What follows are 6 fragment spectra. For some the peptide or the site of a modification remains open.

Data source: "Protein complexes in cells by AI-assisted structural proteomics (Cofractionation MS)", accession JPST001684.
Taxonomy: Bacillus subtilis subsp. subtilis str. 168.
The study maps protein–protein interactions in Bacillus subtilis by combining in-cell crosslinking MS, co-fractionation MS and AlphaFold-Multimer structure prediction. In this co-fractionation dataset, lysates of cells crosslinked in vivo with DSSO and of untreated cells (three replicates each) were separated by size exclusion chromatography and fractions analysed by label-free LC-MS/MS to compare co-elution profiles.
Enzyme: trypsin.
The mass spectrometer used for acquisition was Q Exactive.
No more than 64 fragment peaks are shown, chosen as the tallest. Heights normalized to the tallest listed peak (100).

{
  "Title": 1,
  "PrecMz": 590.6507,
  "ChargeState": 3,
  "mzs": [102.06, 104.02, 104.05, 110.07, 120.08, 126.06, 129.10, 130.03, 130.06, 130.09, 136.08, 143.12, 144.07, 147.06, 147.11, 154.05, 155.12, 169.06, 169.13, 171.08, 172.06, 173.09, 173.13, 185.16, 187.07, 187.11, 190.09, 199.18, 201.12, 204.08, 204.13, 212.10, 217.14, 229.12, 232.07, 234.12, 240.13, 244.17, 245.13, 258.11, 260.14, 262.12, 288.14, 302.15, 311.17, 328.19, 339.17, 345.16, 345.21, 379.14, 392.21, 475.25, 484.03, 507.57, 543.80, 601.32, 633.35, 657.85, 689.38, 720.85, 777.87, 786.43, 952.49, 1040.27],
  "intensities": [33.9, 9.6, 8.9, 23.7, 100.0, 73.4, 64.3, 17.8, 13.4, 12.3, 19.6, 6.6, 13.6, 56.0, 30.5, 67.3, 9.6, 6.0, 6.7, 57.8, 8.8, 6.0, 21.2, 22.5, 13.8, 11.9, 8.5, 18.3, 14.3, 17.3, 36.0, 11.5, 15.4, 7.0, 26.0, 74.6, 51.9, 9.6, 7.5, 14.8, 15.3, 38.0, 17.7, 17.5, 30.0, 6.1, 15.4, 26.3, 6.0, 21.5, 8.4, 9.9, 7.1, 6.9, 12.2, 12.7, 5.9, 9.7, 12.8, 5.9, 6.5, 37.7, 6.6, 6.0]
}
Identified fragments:
102.06  a1
129.10  y1-H2O
130.09  y1-NH3
147.11  y1
169.06  b2-H2O
187.07  b2
187.11  y2-NH3
204.13  y2
258.11  b3
339.17  b4-H2O
543.80  y10++
601.32  y11++
657.85  y12++
Suggested sequence: EGAVVIDVGVNRLEN[Deamidated]GK
Probability correct: 85%
Competing matches: another sequence or form, probability 15%
Modifications: deamidation on N15; Bond coverage: 7 of 16; Precursor neutral mass: 1768.930 Da; Order not shown by the fragments: E1-G2, V8-N15

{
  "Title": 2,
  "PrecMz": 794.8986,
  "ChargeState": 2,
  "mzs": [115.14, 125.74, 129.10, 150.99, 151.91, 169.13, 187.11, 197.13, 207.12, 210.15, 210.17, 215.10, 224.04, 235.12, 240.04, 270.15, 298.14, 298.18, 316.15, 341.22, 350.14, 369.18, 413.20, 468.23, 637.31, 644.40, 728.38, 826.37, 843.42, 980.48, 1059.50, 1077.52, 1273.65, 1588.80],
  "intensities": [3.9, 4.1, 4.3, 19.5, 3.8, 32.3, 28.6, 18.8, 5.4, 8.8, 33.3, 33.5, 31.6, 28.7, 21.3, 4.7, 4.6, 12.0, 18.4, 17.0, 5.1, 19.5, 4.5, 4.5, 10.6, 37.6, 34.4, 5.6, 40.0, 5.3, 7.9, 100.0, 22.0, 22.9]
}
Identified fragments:
129.10  y1-H2O
169.13  internal PV-CO
187.11  a2
197.13  internal PV
207.12  internal PH-CO
215.10  b2
235.12  internal PH
298.14  b3-H2O
298.18  internal VTP
316.15  b3
341.22  y3
350.14  internal PHN[+0.9840]
413.20  b4
728.38  y6
843.42  y7
980.48  y8
1077.52  y9
1273.65  y11
1588.80  parent
Suggested sequence: DVTPVPHN[+0.9840]GC[+71.0371]RPPK
Probability correct: 90%
Competing matches: none close
Precursor neutral mass: 1587.783 Da

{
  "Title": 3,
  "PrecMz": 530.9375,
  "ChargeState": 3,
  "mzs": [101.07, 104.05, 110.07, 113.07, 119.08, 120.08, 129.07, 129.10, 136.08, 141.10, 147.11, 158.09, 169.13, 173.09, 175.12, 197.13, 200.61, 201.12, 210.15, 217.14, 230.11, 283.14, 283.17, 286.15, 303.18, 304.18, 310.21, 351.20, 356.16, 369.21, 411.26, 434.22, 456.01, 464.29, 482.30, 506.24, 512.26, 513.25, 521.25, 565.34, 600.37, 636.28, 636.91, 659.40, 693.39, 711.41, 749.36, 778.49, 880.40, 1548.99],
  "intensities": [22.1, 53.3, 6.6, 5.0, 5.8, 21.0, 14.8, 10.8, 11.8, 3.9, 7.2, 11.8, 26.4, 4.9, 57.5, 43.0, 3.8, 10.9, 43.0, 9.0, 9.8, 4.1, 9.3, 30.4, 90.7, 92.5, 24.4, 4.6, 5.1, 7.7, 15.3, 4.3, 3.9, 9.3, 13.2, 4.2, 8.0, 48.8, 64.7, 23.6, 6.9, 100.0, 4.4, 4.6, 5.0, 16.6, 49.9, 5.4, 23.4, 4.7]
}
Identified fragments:
101.07  immonium Q
104.05  immonium M
158.09  y1-NH3
169.13  a2
173.09  internal TA
175.12  y1
197.13  b2
230.11  internal TQ
286.15  y2-NH3
303.18  y2
310.21  b3
411.26  b4
464.29  b5-H2O
482.30  b5
521.25  y4
565.34  b6-H2O
636.28  y5
693.39  b7-H2O
711.41  b7
749.36  y6
880.40  y7
Suggested sequence: PVITATQMLDSMQR
Probability correct: 99%
Competing matches: none close
Modifications: none; Bond coverage: 10 of 13; Precursor neutral mass: 1589.791 Da; Order not shown by the fragments: P1-V2, T6-Q7, S11-M12

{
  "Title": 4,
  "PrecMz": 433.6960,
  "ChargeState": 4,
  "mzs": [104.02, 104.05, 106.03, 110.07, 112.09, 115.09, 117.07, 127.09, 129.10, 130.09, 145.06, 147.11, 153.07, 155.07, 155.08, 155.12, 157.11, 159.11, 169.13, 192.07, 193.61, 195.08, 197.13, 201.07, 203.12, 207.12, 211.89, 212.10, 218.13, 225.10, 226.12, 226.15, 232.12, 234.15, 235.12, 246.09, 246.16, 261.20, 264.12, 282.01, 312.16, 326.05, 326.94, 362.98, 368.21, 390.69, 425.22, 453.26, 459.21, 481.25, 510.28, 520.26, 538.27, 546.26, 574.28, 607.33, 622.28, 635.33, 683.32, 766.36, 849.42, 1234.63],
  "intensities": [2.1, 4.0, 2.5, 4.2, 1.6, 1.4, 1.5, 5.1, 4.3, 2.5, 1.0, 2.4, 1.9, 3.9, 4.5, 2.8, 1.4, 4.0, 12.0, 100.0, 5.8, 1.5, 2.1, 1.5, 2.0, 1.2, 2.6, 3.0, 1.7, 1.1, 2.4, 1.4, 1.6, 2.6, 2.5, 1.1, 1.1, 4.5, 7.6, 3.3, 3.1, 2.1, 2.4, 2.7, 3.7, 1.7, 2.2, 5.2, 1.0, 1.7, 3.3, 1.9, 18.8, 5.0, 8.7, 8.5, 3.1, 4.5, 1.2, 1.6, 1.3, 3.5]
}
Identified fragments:
104.05  immonium M
110.07  immonium H
112.09  immonium R-NH3
117.07  a2
145.06  b2
157.11  y1-H2O
226.12  b3-H2O
390.69  y8++
459.21  y9++
546.26  y6
622.28  y12++
683.32  y7
Suggested sequence: GSVMNPNDHPHGGGE[Methyl]GR
Probability correct: 25%
Competing matches: GSVMNPNDHPHGGGEGR[Methyl], probability 15%; another sequence or form, probability 60%
Same sequence; the site is what is uncertain.
Precursor neutral mass: 1730.755 Da

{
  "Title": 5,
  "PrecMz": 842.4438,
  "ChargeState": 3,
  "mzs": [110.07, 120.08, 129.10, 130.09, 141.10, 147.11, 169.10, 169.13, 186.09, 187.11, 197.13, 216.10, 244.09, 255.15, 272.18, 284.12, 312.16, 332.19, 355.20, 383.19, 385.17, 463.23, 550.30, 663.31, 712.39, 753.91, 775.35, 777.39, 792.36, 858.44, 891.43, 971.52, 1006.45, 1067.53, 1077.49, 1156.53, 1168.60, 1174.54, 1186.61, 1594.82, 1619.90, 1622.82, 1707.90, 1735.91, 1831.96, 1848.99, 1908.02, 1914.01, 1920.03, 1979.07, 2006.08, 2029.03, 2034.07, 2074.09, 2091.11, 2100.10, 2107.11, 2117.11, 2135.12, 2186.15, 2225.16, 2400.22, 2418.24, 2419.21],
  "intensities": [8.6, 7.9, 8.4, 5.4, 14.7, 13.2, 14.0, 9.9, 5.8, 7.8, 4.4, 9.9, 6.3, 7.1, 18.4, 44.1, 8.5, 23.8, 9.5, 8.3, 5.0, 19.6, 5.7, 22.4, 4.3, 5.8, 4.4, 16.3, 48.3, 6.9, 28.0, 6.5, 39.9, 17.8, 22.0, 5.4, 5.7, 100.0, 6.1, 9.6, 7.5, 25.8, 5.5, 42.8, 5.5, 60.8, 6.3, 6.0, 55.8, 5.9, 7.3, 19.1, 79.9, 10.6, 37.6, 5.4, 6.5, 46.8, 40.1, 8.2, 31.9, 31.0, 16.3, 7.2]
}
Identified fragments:
110.07  immonium H
272.18  a2
753.91  y14++
1619.90  y15
1914.01  y17
2029.03  y18
2225.16  y20
Suggested sequence: WLPVDMYIGGAEHAVLHLLYAR picked at isotope +1
Probability correct: 40%
Competing matches: VSYNGNVDTVRYLLIDTPETKK, probability 20%; another sequence or form, probability 40%
The fragments do not clearly separate these candidates.
Precursor neutral mass: 2524.310 Da (M+1 peak)

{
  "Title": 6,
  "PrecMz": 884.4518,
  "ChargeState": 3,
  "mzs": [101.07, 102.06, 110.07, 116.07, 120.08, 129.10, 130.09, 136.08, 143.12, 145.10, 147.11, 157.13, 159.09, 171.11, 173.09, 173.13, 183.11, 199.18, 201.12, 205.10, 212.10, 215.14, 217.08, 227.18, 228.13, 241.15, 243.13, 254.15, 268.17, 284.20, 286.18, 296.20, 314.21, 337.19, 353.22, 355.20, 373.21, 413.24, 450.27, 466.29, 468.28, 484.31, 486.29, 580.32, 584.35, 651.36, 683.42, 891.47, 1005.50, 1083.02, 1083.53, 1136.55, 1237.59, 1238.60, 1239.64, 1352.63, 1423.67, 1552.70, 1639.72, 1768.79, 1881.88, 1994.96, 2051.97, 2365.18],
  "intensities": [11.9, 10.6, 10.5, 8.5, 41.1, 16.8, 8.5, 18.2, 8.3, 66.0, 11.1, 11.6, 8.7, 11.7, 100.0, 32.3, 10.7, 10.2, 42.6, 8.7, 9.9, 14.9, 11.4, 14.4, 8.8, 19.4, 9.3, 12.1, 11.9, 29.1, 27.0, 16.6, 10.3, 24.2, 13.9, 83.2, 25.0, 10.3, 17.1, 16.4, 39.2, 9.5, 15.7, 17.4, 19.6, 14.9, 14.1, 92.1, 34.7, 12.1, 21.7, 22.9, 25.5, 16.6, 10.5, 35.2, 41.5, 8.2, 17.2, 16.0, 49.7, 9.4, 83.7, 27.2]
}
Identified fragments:
102.06  immonium E
129.10  y1-H2O
130.09  y1-NH3
136.08  immonium Y
143.12  internal LG-CO
145.10  a2
147.11  y1
171.11  internal LG
173.09  b2
173.13  internal IS-CO
183.11  internal IS-H2O
199.18  internal LL-CO
201.12  internal IS
212.10  internal NP
217.08  internal SE
227.18  internal LL
268.17  b3-H2O
284.20  internal LLG
286.18  b3
296.20  internal ISL-H2O
314.21  internal ISL
355.20  b4-H2O
373.21  b4
468.28  b5-H2O
486.29  b5
580.32  y4
651.36  y5
1083.02  y19++
1083.53  y19++ isotope
1239.64  y22++
1768.79  y15
1881.88  y16
1994.96  y17
2051.97  y18
2365.18  y21
Suggested sequence: TAISLLGLLDSEVDTMNPEANYRK picked at isotope +1
Probability correct: 90%
Competing matches: none close
Modifications: none; Bond coverage: 11 of 23; Precursor neutral mass: 2650.334 Da (M+1 peak); Order not shown by the fragments: T1-A2, D10-E19, N21-R23